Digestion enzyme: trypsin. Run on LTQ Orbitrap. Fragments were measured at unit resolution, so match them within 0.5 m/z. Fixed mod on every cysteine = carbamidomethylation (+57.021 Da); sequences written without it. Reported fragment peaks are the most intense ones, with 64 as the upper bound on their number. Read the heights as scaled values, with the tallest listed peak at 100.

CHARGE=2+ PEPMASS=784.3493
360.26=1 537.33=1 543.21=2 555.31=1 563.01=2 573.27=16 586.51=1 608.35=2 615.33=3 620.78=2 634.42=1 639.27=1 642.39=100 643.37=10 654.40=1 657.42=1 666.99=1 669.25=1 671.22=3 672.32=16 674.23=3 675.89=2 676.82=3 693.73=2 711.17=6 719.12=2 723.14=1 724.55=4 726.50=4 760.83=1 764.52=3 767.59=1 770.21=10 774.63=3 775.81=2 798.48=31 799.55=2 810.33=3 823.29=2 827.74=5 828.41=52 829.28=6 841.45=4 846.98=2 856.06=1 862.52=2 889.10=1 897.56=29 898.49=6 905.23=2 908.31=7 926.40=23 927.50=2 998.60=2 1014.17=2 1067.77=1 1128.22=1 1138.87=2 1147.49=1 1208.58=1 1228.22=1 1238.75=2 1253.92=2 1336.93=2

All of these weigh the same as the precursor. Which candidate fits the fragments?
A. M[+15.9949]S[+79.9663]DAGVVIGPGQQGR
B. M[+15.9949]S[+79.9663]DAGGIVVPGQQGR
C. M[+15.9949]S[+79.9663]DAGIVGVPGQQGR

Result: C, M[+15.9949]S[+79.9663]DAGIVGVPGQQGR. Tally of matched b and y ions: 10 for A, 11 for B and 14 for C.

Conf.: 99%
Assigned peaks:
mz,ion
642.39,y6+
798.48,y8+
897.56,y9+
711.17,y14++
671.22,b6+
770.21,b7+
926.40,b9+
724.55,y7-NH3+
573.27,b6-H3PO4+
672.32,b7-H3PO4+
810.33,b8-NH3+
828.41,b9-H3PO4+
908.31,b9-H2O+
643.37,y6+ M+1
799.55,y8+ M+1
829.28,b9-H3PO4+ M+1
927.50,b9+ M+1